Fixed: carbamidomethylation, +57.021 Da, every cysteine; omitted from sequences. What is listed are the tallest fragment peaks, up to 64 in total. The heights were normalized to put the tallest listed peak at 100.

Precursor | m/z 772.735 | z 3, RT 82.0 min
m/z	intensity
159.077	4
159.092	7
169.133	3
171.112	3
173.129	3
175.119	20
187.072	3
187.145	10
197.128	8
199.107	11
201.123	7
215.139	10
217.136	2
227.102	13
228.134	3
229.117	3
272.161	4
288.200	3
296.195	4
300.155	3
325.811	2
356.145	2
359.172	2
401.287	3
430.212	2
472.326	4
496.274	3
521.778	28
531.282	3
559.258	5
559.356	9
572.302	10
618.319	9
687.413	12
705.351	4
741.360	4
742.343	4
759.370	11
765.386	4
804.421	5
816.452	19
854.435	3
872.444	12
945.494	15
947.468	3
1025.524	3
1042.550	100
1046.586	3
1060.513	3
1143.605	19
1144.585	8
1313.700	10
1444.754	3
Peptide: LTVEAMNIMGITPEEQSALLR [near certain, 99%]
Formula: C99H170N26O33S2; Explained intensity: 87%; Order not shown by the fragments: L1-T2, V3-N7
Identified fragments: 159.077 SA internal, 171.112 GI internal, 173.129 TV-CO internal, 175.119 y1+, 187.145 a2+, 197.128 b2-H2O+, 199.107 TP internal, 201.123 TV internal, 215.139 b2+, 227.102 PE internal, 228.134 NI internal, 229.117 VE internal, 272.161 GIT internal, 288.200 y2+, 296.195 b3-H2O+, 300.155 VEA internal, 356.145 PEE internal, 359.172 MNI internal, 401.287 y3+, 430.212 AMNI internal, 472.326 y4+, 496.274 b5-H2O+, 521.778 y9++, 559.356 y5+, 572.302 y10++, 687.413 y6+, 741.360 b7-H2O+, 742.343 b7-NH3+, 759.370 b7+, 816.452 y7+, 854.435 b8-H2O+, 872.444 b8+, 945.494 y8+, 1025.524 y9-NH3+, 1042.550 y9+, 1060.513 b10+, 1143.605 y10+, 1313.700 y12+, 1444.754 y13+

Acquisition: Source organism: Dreissena polymorpha. Proteolysis was carried out with trypsin. The mass spectrometer was Q Exactive HF.